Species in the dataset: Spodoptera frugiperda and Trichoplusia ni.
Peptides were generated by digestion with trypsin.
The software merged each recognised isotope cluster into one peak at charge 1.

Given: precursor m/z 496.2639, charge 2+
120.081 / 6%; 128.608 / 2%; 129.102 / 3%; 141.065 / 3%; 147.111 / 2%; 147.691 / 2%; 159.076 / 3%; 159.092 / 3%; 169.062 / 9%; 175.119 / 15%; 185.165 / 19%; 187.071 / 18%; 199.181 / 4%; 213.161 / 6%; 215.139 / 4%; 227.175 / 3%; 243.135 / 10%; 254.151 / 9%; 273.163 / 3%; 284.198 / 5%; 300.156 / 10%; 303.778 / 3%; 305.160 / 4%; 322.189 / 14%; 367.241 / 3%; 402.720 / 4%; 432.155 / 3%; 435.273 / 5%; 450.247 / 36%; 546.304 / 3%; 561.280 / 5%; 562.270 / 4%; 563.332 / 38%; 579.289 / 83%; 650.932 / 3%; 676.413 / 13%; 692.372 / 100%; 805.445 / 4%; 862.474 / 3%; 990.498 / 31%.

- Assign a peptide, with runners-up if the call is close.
  EGILEQFR
Estimated confidence: near certain, 99%
Competing matches: none in contention

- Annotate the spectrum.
  * 175.119 = y1
* 322.189 = y2
* 450.247 = y3
* 579.289 = y4
* 692.372 = y5
* 862.474 = y7
* 187.071 = b2
* 300.156 = b3
* 305.160 = y2-NH3
* 561.280 = y4-H2O
* 169.062 = b2-H2O
* 159.076 = a2
* 199.181 = internal IL-CO
* 215.139 = internal LE-CO
* 227.175 = internal IL
* 243.135 = internal LE
* 284.198 = internal GIL
* 120.081 = imm. F